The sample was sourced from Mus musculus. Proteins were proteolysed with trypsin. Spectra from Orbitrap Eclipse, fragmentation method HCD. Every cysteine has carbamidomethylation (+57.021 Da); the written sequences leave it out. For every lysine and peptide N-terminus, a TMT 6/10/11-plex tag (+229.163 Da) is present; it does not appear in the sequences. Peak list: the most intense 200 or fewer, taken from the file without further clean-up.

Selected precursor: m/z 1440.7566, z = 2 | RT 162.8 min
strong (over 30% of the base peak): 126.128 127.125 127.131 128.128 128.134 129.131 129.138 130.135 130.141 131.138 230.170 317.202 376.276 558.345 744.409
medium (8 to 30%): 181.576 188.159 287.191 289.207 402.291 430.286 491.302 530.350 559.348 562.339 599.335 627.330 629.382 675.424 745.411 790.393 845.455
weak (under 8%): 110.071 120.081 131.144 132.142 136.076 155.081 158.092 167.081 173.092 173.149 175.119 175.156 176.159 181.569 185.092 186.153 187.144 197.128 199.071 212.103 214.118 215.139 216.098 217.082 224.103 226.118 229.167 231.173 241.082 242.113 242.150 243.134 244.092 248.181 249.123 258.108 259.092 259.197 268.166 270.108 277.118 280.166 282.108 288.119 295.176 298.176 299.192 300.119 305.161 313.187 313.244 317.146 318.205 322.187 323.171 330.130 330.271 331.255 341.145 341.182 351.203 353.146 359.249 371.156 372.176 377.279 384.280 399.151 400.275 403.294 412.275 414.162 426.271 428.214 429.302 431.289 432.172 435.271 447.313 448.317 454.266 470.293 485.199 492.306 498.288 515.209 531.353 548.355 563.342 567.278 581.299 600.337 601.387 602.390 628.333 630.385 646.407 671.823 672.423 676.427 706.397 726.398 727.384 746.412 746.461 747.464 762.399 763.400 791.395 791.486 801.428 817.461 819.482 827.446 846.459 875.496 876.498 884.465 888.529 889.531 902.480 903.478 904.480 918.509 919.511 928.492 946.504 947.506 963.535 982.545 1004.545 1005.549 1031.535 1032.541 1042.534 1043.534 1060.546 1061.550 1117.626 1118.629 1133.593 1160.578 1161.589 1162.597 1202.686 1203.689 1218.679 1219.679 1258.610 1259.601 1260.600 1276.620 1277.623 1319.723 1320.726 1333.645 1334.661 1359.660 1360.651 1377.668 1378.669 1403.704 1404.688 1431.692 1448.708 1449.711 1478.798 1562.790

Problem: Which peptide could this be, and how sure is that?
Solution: SLQADTTNTDTALTTLEEALADK
Reliability: confident, 99%

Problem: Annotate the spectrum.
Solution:
126.13  tag reporter
127.13  tag reporter
127.13  tag reporter
128.13  tag reporter
128.13  tag reporter
129.13  tag reporter
129.14  tag reporter
130.14  tag reporter
130.14  tag reporter
131.14  tag reporter
131.14  tag reporter
132.14  tag reporter 13C
155.08  int TA-H2O
173.09  int TA
187.14  int LT-CO
197.13  int LT-H2O
199.07  int DT-H2O
215.14  int LT
216.10  int TN
217.08  int DT
230.17  intact tag
231.17  intact tag 13C
241.08  int EE-H2O
242.15  int LQ
243.13  int LE
259.09  int EE
270.11  int ADT-H2O
288.12  int ADT
289.21  a1
313.19  int LQA
317.15  int TTN
317.20  b1
318.21  b1 13C
330.13  int EEA
359.25  y1-NH3
372.18  int LEE
376.28  y1
377.28  y1 13C
402.29  a2
403.29  a2 13C
412.28  b2-H2O
428.21  int LQAD
430.29  b2
431.29  b2 13C
432.17  int DTTN
491.30  y2
492.31  y2 13C
530.35  a3
531.35  a3 13C
558.35  b3
559.35  b3 13C
562.34  y3
563.34  y3 13C
601.39  a4
602.39  a4 13C
629.38  b4
630.39  b4 13C
675.42  y4
676.43  y4 13C
726.40  b5-H2O
727.38  b5-NH3
744.41  b5
745.41  b5 13C
746.41  b5 13C2
746.46  y5
747.46  y5 13C
817.46  a6
827.45  b6-H2O
845.46  b6
846.46  b6 13C
875.50  y6
876.50  y6 13C
902.48  y15-NH3^2
918.51  a7
919.51  a7 13C
928.49  b7-H2O
946.50  b7
947.51  b7 13C
1004.55  y7
1005.55  y7 13C
1042.53  b8-H2O
1043.53  b8-H2O 13C
1060.55  b8
1061.55  b8 13C
1117.63  y8
1118.63  y8 13C
1133.59  a9
1161.59  b9
1162.60  b9 13C
1218.68  y9
1219.68  y9 13C
1258.61  b10-H2O
1259.60  b10-NH3
1260.60  b10-NH3 13C
1276.62  b10
1277.62  b10 13C
1319.72  y10
1320.73  y10 13C
1359.66  b11-H2O
1360.65  b11-NH3
1377.67  b11
1378.67  b11 13C
1431.69  b12-NH3
1448.71  b12
1449.71  b12 13C

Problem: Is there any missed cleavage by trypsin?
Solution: Missed cleavages: none.

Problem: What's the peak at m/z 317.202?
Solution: Ion: b1. m/z: 317.202. Corresponds to the first residue (S), charge 1+.

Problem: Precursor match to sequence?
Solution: The calculated m/z is 1440.7581, so the error is -1.1 ppm.

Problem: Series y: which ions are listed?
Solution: y1, y2, y3, y4, y5, y6, y7, y8, y9 and y10.